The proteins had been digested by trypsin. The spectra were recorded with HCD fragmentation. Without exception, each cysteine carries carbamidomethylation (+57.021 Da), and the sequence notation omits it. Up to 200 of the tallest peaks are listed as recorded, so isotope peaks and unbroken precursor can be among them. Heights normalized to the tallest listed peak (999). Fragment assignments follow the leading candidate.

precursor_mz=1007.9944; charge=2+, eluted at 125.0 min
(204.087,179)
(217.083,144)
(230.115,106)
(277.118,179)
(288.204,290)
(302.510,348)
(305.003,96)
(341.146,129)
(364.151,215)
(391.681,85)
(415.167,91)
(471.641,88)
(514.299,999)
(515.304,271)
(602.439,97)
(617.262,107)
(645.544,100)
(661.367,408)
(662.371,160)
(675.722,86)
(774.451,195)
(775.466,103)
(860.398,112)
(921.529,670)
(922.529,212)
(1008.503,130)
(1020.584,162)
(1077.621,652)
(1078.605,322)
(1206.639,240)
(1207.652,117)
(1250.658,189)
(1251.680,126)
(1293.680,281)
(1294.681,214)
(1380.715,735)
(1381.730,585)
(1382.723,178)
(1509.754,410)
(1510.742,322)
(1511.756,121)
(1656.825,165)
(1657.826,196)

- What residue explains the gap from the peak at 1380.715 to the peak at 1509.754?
  With a residue mass of 129.043, glutamate (E) matches the gap of 129.039.

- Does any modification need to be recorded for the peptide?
  None to report.

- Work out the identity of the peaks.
  288.204	y2
514.299	y4
661.367	y5
774.451	y6
921.529	y7
1020.584	y8
1077.621	y9
1206.639	y10
1293.680	y11
1380.715	y12
1509.754	y13
1656.825	y14
230.115	b3
341.146	b4-H2O
617.262	b6-H2O
217.083	SE internal
277.118	EF internal
364.151	SEF internal
515.304	y4 M+1
662.371	y5 M+1
922.529	y7 M+1
1207.652	y10 M+1
1294.681	y11 M+1
1381.730	y12 M+1
1382.723	y12 M+2
1657.826	y14 M+1

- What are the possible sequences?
  AASEFESSEGVFLFPELR [confident, 99%]

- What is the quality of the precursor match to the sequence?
  m/z calculated: 1007.9915. Resulting error: +2.9 ppm.

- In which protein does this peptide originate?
  Calsyntenin-1 (CLSTN1, O94985), residues 666 to 683.

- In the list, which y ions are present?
  y2, y4, y5, y6, y7, y8, y9, y10, y11, y12, y13 and y14.

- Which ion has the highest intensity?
  Identity of m/z 514.299: y4 - the last 4 residues (PELR), charge 1+.